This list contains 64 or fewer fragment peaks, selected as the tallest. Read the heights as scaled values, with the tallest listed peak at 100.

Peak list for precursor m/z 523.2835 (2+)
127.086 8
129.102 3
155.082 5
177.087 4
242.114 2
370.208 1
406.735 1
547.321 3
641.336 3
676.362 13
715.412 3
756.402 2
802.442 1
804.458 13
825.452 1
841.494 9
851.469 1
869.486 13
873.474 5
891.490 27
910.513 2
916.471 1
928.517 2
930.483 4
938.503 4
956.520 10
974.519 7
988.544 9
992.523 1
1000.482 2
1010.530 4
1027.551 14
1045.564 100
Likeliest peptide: GPSKERTLSA [99%]
PTMs: none | Chemical formula: C43H76N14O16 | Monoisotopic mass: 1044.5564 Da | Bond coverage: 8 of 9 | Residues whose order the peaks leave open: R6-T7
Annotated peaks:
precursor: 1045.564
y8: 891.490
b8: 869.486
y6: 676.362
y7: 804.458
b9: 956.520
a8: 841.494
y9: 988.544
a2: 127.086
b2: 155.082
y8-H2O: 873.474
y2: 177.087
b9-H2O: 938.503
y5: 547.321
b7: 756.402
b3: 242.114
a9: 928.517
b8-H2O: 851.469
b4: 370.208

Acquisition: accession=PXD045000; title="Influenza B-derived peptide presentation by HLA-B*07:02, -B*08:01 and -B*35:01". Material from Homo sapiens was analysed. Sample conditions: strain: C1R.B*07:02; material: B-lymphoblastoid cells; genotype: transfected with HLA-B*07:02; treatment: uninfected; extract: HLA class I peptides immunopurified with W6/32 antibody; fraction: pool 5. The samples were not digested with a protease. Run on Q Exactive.